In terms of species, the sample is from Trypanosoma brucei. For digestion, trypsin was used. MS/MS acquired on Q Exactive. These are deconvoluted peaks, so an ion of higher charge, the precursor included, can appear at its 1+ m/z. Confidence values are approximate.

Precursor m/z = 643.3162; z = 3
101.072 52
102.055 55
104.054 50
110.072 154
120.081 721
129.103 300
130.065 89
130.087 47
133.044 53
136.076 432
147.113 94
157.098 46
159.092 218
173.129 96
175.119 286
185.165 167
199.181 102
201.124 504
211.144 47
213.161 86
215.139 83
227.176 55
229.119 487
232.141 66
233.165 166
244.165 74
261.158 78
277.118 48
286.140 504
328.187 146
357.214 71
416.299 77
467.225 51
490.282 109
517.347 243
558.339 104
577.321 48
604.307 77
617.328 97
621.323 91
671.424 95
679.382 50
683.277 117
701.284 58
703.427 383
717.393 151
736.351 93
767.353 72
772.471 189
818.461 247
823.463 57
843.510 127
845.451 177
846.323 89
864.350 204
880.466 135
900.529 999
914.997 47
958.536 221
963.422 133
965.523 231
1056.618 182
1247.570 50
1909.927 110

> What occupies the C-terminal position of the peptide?
R, that is, arginine.

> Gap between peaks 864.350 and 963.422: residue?
The residue matching the gap of 99.072 is valine (V), residue mass 99.068.

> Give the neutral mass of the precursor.
By the relation M = (m/z − 1.00728) × 3, M is 1926.927 Da.

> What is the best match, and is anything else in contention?
EGYHVDYVFDWTLKR - 0.99

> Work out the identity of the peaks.
a1 102.055
H immonium 110.072
F immonium 120.081
Y immonium 136.076
W immonium 159.092
y1 175.119
y3 416.299
y4 517.347
b6-18 683.277
b6 701.284
y5 703.427
y6 818.461
b7 864.350
b8 963.422
y7 965.523

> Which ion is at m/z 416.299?
The ion y3 accounts for m/z 416.299: the last 3 residues (LKR), charge 1+.

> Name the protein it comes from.
Casein kinase I isoform 2 (CK1.2, B9VVJ6), residues 285 to 299.

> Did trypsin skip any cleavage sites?
The enzyme failed to cut after K14, giving a count of 1.